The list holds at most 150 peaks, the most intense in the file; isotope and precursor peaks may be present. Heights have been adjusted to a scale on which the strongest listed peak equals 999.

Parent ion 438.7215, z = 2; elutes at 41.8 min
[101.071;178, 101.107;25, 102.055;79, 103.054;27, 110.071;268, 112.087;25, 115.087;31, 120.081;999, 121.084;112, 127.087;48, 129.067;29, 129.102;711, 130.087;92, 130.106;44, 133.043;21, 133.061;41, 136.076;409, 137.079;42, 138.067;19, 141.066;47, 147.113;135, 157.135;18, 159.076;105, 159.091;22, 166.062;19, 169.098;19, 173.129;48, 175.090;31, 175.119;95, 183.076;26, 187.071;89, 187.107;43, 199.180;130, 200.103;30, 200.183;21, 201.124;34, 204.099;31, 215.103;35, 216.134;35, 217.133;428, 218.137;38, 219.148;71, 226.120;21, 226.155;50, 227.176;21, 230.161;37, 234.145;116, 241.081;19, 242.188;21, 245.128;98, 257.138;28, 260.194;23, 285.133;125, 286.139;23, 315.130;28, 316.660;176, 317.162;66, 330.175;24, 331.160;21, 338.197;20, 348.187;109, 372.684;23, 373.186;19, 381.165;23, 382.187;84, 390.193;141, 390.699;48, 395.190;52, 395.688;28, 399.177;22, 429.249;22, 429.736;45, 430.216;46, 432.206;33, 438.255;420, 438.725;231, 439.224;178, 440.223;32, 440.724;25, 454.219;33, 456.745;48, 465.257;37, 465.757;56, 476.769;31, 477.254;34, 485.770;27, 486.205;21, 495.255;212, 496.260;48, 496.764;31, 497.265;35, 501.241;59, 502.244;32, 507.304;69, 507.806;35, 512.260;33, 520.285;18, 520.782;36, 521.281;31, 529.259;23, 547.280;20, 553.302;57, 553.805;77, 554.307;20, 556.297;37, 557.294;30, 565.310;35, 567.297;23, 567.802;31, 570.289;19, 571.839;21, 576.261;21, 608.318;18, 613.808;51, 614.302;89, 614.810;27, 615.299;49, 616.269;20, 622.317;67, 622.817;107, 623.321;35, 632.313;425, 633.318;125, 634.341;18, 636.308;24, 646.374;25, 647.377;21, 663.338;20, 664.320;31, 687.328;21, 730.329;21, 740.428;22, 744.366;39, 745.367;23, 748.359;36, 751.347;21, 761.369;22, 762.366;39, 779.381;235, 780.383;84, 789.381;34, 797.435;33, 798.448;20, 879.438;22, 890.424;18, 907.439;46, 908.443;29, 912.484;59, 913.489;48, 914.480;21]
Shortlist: {"PFHFNSK": "near certain, 99%"}
Modified residues: none
Molecular formula: C42H57N11O10
Theoretical neutral mass: 875.4290 Da
Mass error: -0.6 ppm
Bonds covered: 6 of 6
Specificity: one end was not made by the enzyme
Order taken from the database: none
Assigned peaks: 101.107 imm. K; 110.071 imm. H; 120.081 imm. F; 121.084 imm. F 13C; 129.102 y1-H2O; 130.087 y1-NH3; 130.106 y1-H2O 13C; 147.113 y1; 216.134 y2-H2O; 217.133 a2; 218.137 a2 13C; 234.145 y2; 245.128 b2; 257.138 int FH-CO; 285.133 int FH; 286.139 int FH 13C; 316.660 y5++; 317.162 y5++ 13C; 330.175 y3-H2O; 331.160 y3-NH3; 348.187 y3; 382.187 b3; 390.193 y6++; 399.177 int HFN; 486.205 int HFNS; 495.255 y4; 496.260 y4 13C; 529.259 b4; 614.302 y5-H2O; 632.313 y5; 633.318 y5 13C; 730.329 b6; 761.369 y6-H2O; 779.381 y6; 780.383 y6 13C

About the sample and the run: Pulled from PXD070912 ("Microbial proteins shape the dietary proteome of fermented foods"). Conditions of this sample: material: tempeh; extract: SDS lysate, S-Trap tryptic peptides. Digest: trypsin. The fragmentation method was HCD, and the measurements were made on Orbitrap Exploris 480.